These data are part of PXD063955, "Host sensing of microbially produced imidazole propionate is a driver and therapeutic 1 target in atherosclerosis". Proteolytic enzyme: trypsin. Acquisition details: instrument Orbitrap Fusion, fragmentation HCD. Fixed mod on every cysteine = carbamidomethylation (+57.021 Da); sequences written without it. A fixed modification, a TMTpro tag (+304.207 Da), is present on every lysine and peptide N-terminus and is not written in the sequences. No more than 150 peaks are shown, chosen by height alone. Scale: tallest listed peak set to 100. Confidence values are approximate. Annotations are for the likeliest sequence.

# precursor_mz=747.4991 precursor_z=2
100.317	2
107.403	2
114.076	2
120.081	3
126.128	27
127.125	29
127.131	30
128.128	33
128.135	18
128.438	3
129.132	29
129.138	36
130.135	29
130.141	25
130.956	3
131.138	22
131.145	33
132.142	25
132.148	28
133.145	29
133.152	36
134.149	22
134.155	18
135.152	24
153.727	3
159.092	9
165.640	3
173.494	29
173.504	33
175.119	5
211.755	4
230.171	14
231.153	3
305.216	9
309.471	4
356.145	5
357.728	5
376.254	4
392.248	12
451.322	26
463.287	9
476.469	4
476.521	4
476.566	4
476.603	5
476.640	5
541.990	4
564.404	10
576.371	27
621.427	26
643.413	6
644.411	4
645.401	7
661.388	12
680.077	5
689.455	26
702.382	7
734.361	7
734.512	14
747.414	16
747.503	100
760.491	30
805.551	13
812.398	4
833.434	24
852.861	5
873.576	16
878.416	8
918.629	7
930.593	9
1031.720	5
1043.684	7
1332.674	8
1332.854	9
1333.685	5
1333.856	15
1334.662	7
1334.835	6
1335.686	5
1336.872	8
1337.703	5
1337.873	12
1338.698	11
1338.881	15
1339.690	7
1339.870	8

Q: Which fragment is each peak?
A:
451.322  y(1) +K
564.404  y(2) +L
621.427  y(3) +G
734.512  y(4) +L
805.551  y(5) +A
918.629  y(6) +L
1031.720  y(7) +L
392.248  b(1) +S
463.287  b(2) +A
576.371  b(3) +L
689.455  b(4) +L
760.491  b(5) +A
873.576  b(6) +L
930.593  b(7) +G
1043.684  b(8) +L
747.503  prec(2+)
305.216  cleaved tag
126.128  reporter ion
127.125  reporter ion
127.131  reporter ion
128.128  reporter ion
128.135  reporter ion
129.132  reporter ion
129.138  reporter ion
130.135  reporter ion
130.141  reporter ion
131.138  reporter ion
131.145  reporter ion
132.142  reporter ion
132.148  reporter ion
133.145  reporter ion
133.152  reporter ion
134.149  reporter ion
134.155  reporter ion
135.152  reporter ion

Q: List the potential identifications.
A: SALLALGLK, 0.99

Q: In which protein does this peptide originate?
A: Splicing factor 3A subunit 3 (Sf3a3, Q9D554), residues 265 to 273.

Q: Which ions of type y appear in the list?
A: y1, y2, y3, y4, y5, y6 and y7.

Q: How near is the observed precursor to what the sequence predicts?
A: From the calculated m/z, 747.4992, an error of -0.1 ppm follows.

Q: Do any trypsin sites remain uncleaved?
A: No, none.